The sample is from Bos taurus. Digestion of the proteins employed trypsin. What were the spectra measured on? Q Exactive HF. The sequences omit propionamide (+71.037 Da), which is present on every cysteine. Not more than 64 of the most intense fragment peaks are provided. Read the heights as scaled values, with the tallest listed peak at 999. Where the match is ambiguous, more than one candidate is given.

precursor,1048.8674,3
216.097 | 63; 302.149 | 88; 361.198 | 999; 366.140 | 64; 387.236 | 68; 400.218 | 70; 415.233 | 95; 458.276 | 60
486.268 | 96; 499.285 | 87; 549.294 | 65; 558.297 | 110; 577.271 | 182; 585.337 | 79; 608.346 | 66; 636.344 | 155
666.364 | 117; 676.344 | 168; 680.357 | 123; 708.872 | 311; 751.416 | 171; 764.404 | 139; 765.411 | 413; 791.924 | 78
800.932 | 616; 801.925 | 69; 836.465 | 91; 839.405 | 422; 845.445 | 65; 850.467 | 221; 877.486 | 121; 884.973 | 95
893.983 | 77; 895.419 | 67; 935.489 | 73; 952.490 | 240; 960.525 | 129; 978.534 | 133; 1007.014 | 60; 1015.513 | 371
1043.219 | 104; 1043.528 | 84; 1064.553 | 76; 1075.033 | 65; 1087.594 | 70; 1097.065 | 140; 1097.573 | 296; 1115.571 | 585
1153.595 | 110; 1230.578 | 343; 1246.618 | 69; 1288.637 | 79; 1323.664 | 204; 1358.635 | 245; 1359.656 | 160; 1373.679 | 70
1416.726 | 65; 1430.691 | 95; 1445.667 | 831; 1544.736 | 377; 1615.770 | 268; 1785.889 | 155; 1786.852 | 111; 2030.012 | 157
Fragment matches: 216.097 is internal-TN; 302.149 is internal-PFG; 361.198 is y2; 400.218 is b4; 415.233 is internal-PFGL; 486.268 is internal-PFGLA; 499.285 is b5; 549.294 is b10-18^2; 558.297 is b10^2; 577.271 is y4; 585.337 is internal-PFGLAV; 608.346 is a6; 636.344 is b6; 676.344 is y5; 680.357 is b12^2; 708.872 is b13^2; 764.404 is b7; 765.411 is b14^2; 791.924 is b15-18^2; 800.932 is b15^2; 839.405 is y6; 850.467 is b16^2; 877.486 is b8; 884.973 is b17-18^2; 893.983 is b17^2; 952.490 is y7; 960.525 is b9-18; 978.534 is b9; 1007.014 is b19-17^2; 1015.513 is b19^2; 1075.033 is y18-18^2; 1097.065 is b20^2; 1097.573 is b10-18; 1153.595 is b21^2; 1230.578 is y9; 1246.618 is y21-17^2; 1323.664 is y22^2; 1358.635 is y10; 1416.726 is b13; 1445.667 is y11; 1544.736 is y12; 1615.770 is y13; 1785.889 is y15
ID: ALTNVHQLTHPFGLAVSQDYIYVTDWR 0.99
Calculated monoisotopic mass: 3143.5829 Da | Precursor error: -0.8 ppm | Matched intensity: 79% | Source protein: Low-density lipoprotein receptor-related protein 2 (LRP2, F1N6H1) | Species: Bos taurus | Residues whose order the peaks leave open: A1-N4, P11-F12, T24-D25, W26-R27